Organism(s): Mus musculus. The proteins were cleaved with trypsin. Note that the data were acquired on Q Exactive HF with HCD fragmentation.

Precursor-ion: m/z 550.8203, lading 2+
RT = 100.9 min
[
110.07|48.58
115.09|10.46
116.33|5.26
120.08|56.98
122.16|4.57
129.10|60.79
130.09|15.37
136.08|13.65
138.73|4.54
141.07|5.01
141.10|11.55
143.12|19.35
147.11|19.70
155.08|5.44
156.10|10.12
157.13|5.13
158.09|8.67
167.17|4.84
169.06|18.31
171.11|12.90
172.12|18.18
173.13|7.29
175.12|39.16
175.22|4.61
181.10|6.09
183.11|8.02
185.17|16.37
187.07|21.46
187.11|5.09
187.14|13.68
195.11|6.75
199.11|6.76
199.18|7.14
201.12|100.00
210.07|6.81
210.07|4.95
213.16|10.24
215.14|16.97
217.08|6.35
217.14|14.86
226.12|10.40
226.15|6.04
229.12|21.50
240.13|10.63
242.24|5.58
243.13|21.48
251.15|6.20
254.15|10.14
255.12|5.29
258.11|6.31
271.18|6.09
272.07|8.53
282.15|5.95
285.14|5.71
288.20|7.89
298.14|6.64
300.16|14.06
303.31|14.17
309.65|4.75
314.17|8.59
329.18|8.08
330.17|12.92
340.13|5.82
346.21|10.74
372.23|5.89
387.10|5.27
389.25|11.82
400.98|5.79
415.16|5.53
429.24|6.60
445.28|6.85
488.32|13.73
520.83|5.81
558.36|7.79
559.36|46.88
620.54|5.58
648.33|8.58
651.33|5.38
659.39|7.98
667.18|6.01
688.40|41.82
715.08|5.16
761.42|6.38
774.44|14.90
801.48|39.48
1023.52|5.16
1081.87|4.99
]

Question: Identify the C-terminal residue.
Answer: R, arginine.

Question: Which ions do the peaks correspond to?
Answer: y1 at 175.12, y2 at 288.20, y3 at 389.25, y4 at 488.32, y5 at 559.36, y6 at 688.40, y7 at 801.48, b2 at 187.07, b3 at 300.16, y1-NH3 at 158.09, y2-NH3 at 271.18, y3-NH3 at 372.23, b2-H2O at 169.06, b3-H2O at 282.15, int(LEA) at 314.17

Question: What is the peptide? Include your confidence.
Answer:
1) EGILEAVTIR (prob. 99%)

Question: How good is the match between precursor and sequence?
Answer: Calc. m/z 550.8191, error +2.1 ppm.

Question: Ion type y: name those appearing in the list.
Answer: y1, y2, y3, y4, y5, y6 and y7.

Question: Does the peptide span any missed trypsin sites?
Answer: Missed sites: 0.